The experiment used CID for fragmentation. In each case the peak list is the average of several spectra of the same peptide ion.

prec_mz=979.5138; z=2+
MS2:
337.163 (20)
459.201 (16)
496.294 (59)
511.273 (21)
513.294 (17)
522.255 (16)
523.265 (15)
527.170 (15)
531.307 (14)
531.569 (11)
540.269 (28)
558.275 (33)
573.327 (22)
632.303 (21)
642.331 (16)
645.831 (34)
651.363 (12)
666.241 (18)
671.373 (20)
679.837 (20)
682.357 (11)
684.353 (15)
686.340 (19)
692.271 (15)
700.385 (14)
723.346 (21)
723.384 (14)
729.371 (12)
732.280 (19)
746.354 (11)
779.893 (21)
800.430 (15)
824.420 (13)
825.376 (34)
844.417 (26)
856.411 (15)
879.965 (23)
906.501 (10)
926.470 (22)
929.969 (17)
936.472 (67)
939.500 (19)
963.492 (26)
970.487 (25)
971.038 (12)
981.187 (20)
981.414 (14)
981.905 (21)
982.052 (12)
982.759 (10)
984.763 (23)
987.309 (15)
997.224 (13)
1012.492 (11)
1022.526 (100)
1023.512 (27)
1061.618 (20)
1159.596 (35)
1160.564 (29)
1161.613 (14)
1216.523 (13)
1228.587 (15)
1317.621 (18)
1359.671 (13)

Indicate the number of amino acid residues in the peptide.
It has 20 residues.

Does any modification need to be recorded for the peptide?
Nope.

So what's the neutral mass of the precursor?
Result 1957.013 Da; calc: (m/z − 1.00728) × 2.

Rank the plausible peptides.
AQSLLSAGAHPTAAADALHR
Est. probability: 99%

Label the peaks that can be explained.
internal AGAH 337.163, y4 496.294, b5 513.294, b7 671.373, y14++ 679.837, y6 682.357, b16-NH3++ 723.346, y15++ 723.384, y16++ 779.893, y8 824.420, y18++ 879.965, b10 936.472, prec-H2O++ 970.487, prec-NH3++ 971.038, y10 1022.526, y10 isotope 1023.512, y11 1159.596

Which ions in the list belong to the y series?
y4, y6, y8, y10, y11, y14, y15, y16 and y18.

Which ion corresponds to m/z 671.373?
The signal at m/z 671.373 is annotated b7: the first 7 residues (AQSLLSA), charge 1+.

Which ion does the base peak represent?
At m/z 1022.526 the ion is y10, which denotes the last 10 residues (PTAAADALHR), charge 1+.